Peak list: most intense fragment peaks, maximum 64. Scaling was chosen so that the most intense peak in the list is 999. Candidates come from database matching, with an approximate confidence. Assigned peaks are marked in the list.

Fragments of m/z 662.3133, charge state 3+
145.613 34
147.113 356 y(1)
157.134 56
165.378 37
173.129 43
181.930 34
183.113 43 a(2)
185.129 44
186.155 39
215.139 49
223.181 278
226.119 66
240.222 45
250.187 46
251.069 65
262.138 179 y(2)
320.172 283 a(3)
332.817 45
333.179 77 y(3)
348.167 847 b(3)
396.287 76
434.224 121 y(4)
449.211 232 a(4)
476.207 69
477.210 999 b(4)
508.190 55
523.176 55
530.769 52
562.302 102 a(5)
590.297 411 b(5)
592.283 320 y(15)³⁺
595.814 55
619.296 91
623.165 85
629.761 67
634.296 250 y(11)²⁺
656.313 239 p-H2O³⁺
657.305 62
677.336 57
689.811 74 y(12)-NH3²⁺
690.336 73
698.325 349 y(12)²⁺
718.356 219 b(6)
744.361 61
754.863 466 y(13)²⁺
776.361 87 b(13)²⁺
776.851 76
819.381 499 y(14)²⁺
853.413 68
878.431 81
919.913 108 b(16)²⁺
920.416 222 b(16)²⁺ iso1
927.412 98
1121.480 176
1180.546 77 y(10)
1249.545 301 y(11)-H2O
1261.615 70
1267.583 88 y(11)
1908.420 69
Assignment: (pyro)-QVHEIQSC(cam)MGRLETADK
How sure: 0.99
Not ruled out: nothing close
Elemental formula: C81H133N25O29S2; Monoisotopic mass: 1983.9142 Da; Precursor error: +1.9 ppm; Intensity explained: 75%; Protein match: Golgi SNAP receptor complex member 2 (GOSR2, O14653); Residues: 11-27; Stretches of unproven order: Q1-V2, C8-E13

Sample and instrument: Taxon: Homo sapiens. Conditions of this sample: strain: U2OS; extract: His10-SUMO-2 conjugate purification (denaturing). For digestion, trypsin was used. For these spectra the fragmentation method was HCD.